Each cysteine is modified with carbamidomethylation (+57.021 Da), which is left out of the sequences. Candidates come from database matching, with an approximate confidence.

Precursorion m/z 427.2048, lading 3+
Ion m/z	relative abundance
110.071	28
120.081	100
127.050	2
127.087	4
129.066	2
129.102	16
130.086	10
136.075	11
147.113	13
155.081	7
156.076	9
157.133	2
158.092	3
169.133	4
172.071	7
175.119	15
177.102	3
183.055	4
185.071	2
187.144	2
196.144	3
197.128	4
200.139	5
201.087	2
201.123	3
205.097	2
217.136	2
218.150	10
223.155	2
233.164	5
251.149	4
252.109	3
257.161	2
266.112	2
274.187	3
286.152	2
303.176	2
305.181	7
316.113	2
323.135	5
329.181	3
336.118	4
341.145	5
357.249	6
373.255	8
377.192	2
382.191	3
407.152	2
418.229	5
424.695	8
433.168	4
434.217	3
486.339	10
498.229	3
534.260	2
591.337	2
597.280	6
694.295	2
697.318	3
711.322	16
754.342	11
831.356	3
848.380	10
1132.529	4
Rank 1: FGNIHNYMQR
Conf.: 99%
PTMs: none
Formula: C56H82N18O15S
Mass error: -0.2 ppm
Share of listed intensity explained: 53%
Bonds covered: 8 of 9
Order taken from the database: N3-I4
Peaks accounted for:
110.07,Imm-H
120.08,Imm-F
136.08,Imm-Y
158.09,y1-NH3
172.07,internal GN
175.12,y1
177.10,a2
205.10,b2
223.16,internal IH-CO
251.15,internal IH
252.11,internal HN
286.15,y2-NH3
303.18,y2
424.70,y6 2+
434.22,y3
597.28,y4
694.30,y5-NH3
711.32,y5
831.36,y6-NH3
848.38,y6
1132.53,y9

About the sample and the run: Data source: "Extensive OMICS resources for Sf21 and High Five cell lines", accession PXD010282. Species in the dataset: Spodoptera frugiperda and Trichoplusia ni. Sample conditions: strain: Sf21; material: cells; extract: tryptic peptides, high pH reversed-phase prefractionated; method: MaxQuant Andromeda peak list, HCD FTMS. enzyme=trypsin. The software merged each recognised isotope cluster into one peak at charge 1.